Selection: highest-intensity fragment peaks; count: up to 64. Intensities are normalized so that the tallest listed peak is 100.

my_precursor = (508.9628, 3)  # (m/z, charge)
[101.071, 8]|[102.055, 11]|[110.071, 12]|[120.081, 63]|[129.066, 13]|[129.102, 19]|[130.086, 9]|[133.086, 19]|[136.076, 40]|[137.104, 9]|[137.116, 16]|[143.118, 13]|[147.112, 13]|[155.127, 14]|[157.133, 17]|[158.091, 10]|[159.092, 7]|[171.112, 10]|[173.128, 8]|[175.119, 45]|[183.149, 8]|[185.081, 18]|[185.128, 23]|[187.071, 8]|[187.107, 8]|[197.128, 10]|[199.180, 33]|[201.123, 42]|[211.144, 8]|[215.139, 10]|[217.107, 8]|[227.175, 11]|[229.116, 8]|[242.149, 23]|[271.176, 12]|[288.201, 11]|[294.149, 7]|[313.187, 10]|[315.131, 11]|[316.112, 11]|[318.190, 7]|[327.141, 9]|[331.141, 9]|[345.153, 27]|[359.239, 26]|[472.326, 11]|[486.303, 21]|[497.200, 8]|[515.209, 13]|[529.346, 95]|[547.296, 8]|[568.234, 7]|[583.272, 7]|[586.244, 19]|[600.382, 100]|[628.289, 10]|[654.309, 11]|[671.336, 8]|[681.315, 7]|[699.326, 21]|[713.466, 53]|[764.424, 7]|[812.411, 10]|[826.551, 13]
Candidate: AGADEAALLLAGLALR (firm)
Modifications: none
Chemical formula: C67H117N19O21
Theoretical neutral mass: 1523.8671 Da
Precursor error: -0.4 ppm
Matched intensity: 59%
Bonds covered: 12 of 15
Assignments:
- y6, 600.382
- y5, 529.346
- y7, 713.466
- y1, 175.119
- internal LL-CO, 199.180
- y3, 359.239
- internal LAG, 242.149
- internal AL, 185.128
- b8, 699.326
- b7, 586.244
- internal AL-CO, 157.133
- b6, 515.209
- internal GL-CO, 143.118
- b2, 129.066
- y8, 826.551
- y2-NH3, 271.176
- internal ADE, 316.112
- b4, 315.131
- y4, 472.326
- imm E, 102.055
- y2, 288.201
- internal LL, 227.175
- internal AGLA, 313.187
- y1-NH3, 158.091
- b9, 812.411
- internal GL, 171.112
- a2, 101.071
- internal AD, 187.071
- a8, 671.336
- b6-H2O, 497.200
- b7-H2O, 568.234
- b8-H2O, 681.315

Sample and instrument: The sample analysed here came from Homo sapiens. The sample: material: breast tumour tissue (FFPE) spiked with super-SILAC mix. Proteins were proteolysed with trypsin. Tandem mass spectra were obtained by HCD.